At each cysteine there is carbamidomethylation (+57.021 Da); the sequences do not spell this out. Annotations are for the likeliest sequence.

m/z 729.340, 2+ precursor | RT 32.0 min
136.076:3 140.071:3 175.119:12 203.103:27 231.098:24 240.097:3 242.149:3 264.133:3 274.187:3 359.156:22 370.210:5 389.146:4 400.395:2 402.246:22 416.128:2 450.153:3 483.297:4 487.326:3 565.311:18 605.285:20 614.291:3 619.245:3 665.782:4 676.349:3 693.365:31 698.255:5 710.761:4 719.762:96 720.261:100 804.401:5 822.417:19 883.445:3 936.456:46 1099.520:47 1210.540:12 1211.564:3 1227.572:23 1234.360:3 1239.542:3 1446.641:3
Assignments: [(1099.520, "y9"), (936.456, "y8"), (693.365, "y6"), (203.103, "a2"), (231.098, "b2"), (1227.572, "y10"), (402.246, "y4"), (359.156, "b3"), (605.285, "y10-18^2"), (822.417, "y7"), (565.311, "y5"), (1210.540, "y10-17"), (175.119, "y1"), (804.401, "y7-18"), (676.349, "y6-17"), (614.291, "y10^2"), (136.076, "immonium Y"), (274.187, "y2")]
Putative IDs:
1. TEQYNEQYGAVR: 99%
Mods: none | Elemental formula: C62H92N18O23 | Calculated mass: 1456.6583 Da | Share of listed intensity explained: 56% | Backbone bonds with an ion: 9 of 11 | Order taken from the database: T1-E2, G9-A10

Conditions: Sample from Homo sapiens. For these spectra the fragmentation method was HCD.